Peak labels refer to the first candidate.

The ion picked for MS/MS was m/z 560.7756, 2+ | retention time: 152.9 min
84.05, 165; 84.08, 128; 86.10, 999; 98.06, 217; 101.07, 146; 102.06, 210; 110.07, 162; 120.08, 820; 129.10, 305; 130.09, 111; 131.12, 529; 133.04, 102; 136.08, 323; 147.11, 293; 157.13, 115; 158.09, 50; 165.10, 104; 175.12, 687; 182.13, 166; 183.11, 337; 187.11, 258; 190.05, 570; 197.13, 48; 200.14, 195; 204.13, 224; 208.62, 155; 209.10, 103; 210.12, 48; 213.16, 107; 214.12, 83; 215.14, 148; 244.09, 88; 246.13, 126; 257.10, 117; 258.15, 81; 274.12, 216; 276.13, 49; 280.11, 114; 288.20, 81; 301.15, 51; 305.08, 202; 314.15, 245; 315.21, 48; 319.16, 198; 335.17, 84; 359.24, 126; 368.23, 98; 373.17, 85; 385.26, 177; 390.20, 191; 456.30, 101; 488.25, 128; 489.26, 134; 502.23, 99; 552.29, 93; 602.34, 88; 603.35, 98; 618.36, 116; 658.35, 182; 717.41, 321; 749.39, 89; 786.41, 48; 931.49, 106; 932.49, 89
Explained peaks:
imm. L/I	86.10
imm. F	120.08
y1-17	158.09
y1	175.12
b1	190.05
y2	288.20
b2	305.08
y3-17	368.23
y3	385.26
y4	456.30
y5	603.35
y6	717.41
y8	931.49
Possible sequences:
* [Acetyl]-M[Oxidation]DVNFAPLR (secure, 99%)
Modified residues: acetylation on the N-terminus and oxidation on M1
Elemental formula: C49H77N13O15S
Monoisotopic mass: 1119.5383 Da
Taxon: Felis catus
Order taken from the database: none

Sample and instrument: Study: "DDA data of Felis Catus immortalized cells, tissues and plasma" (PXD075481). The analysed material came from Felis catus. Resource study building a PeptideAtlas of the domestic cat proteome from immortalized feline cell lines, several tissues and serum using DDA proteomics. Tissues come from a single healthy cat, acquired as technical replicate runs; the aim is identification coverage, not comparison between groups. Tissue homogenized in 8 M urea, reduced (TCEP), alkylated (iodoacetamide), trypsin digested, C18 cleaned; nanoLC DDA on Q Exactive HF, mostly 4 h gradients, three replicate runs per tissue. Recorded for this sample: material: brain tissue; health: healthy. Digestion enzyme: trypsin. The measurements used Q Exactive HF as the mass spectrometer and HCD for fragmentation.